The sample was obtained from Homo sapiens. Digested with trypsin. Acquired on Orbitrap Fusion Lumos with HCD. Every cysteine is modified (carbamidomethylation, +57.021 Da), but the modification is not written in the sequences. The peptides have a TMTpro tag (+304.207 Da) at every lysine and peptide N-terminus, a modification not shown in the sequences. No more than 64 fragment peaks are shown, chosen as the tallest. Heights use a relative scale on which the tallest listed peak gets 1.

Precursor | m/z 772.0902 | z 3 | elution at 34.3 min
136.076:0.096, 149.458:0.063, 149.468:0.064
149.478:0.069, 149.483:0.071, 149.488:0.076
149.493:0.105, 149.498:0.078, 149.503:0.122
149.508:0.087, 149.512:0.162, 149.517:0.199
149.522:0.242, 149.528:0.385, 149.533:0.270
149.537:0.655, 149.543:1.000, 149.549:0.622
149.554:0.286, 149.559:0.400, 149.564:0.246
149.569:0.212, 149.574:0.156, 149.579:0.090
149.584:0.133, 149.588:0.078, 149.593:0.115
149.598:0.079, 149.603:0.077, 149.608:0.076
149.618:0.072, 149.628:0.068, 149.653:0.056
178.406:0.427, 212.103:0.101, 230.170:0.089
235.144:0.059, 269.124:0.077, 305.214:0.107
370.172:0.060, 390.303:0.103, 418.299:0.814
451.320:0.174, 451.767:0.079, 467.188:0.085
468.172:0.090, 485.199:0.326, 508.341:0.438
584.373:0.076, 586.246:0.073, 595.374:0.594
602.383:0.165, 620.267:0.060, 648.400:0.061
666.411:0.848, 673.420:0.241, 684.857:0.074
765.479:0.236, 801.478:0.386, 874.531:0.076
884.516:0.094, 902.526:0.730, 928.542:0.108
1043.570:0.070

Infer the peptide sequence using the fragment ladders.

The uncharged mass of the precursor at m/z 772.0902 (3+) is 2313.249 Da.

From a start of water plus a proton (19.018), the y ions read from the C-terminal end:
y1 451.320: +432.302 = K(+304.21)
y2 508.341: +57.021 = G
y3 595.374: +87.033 = S
y4 666.411: +71.037 = A
y5 765.479: +99.068 = V
y6 928.542: +163.063 = Y
y7 1043.570: +115.028 = D
From the last y ion to the intact peptide (MH+): 1270.69 = a gap, not read here

From the N-terminus, the b series, with one proton (1.007) as its origin:
b1 418.299: +417.292 = L/I with the terminal +304.21
b3 602.383: +184.084 = a gap that may be P + S (this step gives no order)
b4 673.420: +71.037 = A
b5 801.478: +128.058 = Q
b6 902.526: +101.048 = T

Across the two ladders, b 902.526 to the complement of y 1043.570: 369.17 = a gap, not read here

What the steps support is L[gap 184.084]AQT[gap 369.17]DYVASGK; they leave the rest open. Mass does not tell L from I, so L stands for either.

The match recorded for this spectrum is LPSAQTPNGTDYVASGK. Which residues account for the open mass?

PS accounts for the 184.084 gap (calc. 184.085).
PNGT accounts for the 369.17 gap (calc. 369.165).
Calculated mass 2313.246 Da; observed 2313.249 Da.

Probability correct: 0.99
Fragment matches: Imm-Y (136.076), internal-PNG (269.124), tag ion (305.214), internal-TPNG (370.172), a1 (390.303), b1 (418.299), y1 (451.320), internal-PNGTD (485.199), y2 (508.341), b3-H2O (584.373), y3 (595.374), b3 (602.383), y4-H2O (648.400), y4 (666.411), b4 (673.420), y5 (765.479), b5 (801.478), a6 (874.531), b6-H2O (884.516), b6 (902.526), y6 (928.542), y7 (1043.570)